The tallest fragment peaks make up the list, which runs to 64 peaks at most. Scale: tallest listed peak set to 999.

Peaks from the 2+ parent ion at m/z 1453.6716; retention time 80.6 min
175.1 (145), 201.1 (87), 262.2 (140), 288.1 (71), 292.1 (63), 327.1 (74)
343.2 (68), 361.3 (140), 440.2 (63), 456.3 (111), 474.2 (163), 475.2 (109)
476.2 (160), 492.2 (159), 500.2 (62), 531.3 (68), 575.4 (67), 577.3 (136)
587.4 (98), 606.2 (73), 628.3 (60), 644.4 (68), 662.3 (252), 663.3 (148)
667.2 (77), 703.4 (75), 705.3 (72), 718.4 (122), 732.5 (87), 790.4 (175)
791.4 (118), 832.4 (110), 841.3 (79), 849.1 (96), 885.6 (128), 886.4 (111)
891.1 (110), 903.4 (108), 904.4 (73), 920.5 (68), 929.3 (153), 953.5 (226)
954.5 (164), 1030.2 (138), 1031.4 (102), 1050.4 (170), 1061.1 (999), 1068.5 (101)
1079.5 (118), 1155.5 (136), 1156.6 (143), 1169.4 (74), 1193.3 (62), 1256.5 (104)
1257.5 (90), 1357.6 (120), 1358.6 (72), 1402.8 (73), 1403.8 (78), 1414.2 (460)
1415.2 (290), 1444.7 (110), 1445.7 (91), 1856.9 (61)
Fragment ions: 175.1 (y1+) | 201.1 (b2+) | 262.2 (y2+) | 343.2 (y3-H2O+) | 361.3 (y3+) | 474.2 (b5-H2O+) | 476.2 (y4+) | 492.2 (b5+) | 577.3 (a6+) | 587.4 (b6-H2O+) | 662.3 (y5+ or b7+) | 790.4 (y6+) | 832.4 (b9-H2O+) | 903.4 (b10-H2O+) | 904.4 (b10-H2O+ 13C) | 953.5 (y7+) | 954.5 (y7+ 13C) | 1050.4 (b11+ or y8-H2O+) | 1068.5 (y8+) | 1079.5 (y19++) | 1155.5 (y9+) | 1256.5 (y10+) | 1257.5 (y10+ 13C) | 1357.6 (y11+) | 1358.6 (y11+ 13C) | 1856.9 (y16+)
Assignment: SIFSGIGSTAEPVSQ[Deamidated]STTSDYQWDVSR
Match confidence: speculative
Alternative assignments: none
Measured neutral mass: 2905.329 Da

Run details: The biological material was derived from Mus musculus. The study examines the order of chromatin and transcription changes during X chromosome loss of activity, induced by doxycycline-driven Xist expression in female mouse embryonic stem cells. To find HDAC3 interaction partners, anti-FLAG immunoprecipitations from endogenously 3xFLAG-tagged HDAC3 cells were compared with untagged parental cells by label-free mass spectrometry, in five replicates each. Nuclear extracts, anti-FLAG M2 magnetic bead IP, on-bead trypsin/LysC digestion, C18 StageTip desalting; nano-LC on 50 cm C18 column, 100 min gradient, Orbitrap Fusion with HCD fragmentation and ion trap MS2; label-free quantification. Sample details: strain: TX1072 female embryonic stem cell line or derived clone; material: embryonic stem cell nuclear extract; extract: anti-FLAG immunoprecipitation, on-bead digest. The digest was prepared with trypsin. Acquisition details: instrument Orbitrap Fusion, fragmentation HCD. The fragment scans are low resolution (about ±0.5 m/z).